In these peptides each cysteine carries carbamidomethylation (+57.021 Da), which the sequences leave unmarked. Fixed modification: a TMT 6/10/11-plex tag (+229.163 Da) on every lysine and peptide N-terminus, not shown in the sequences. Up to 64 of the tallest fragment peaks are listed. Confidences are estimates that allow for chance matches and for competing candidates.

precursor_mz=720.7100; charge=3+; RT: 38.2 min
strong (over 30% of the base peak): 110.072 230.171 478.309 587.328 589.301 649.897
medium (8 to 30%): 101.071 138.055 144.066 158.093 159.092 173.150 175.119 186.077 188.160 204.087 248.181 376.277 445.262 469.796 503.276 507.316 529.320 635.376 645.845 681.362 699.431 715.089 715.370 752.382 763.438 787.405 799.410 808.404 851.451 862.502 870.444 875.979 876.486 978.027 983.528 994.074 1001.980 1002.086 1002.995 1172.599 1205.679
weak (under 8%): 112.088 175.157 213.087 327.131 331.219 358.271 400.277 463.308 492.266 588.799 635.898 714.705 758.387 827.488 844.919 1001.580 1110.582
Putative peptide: CKEEGDLAPDNLQGR - confident
Molecular formula: C84[13C]8H152N24[15N]2O31S
Error: +1.6 ppm
Order taken from the database: C1-E4, G5-D6, P9-D10, N11-G14
Interpreted peaks:
101.071 → imm. Q
112.088 → imm. R-NH3
158.093 → y1-NH3
175.119 → y1
230.171 → whole tag
327.131 → internal-PDN
492.266 → y9^2
503.276 → b4^2
587.328 → y5
589.301 → b6^2
645.845 → b7^2
681.362 → b8^2
714.705 → parent-H2O^3
787.405 → b10^2
799.410 → y7
870.444 → y8
983.528 → y9
Probable co-eluting peptide: RKPDTIEVQQMK (3+, m/z 720.77): y1 376.277, y2 507.316, y3 635.376, y4 763.438, y5 862.502, y8 1205.679

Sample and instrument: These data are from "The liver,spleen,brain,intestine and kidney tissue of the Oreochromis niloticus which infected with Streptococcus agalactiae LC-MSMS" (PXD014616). Sampled organism(s): Oreochromis niloticus niloticus. Tissue lysis in urea/SDS, reduction, alkylation, trypsin digestion, TMT labelling, pooling, high-pH reversed-phase fractionation, then nanoLC C18 with Q Exactive MS/MS (m/z 350-1300). Recorded for this sample: fraction: 5. Peptides were generated by digestion with trypsin. The instrument in this experiment was Q Exactive; ions were fragmented by HCD.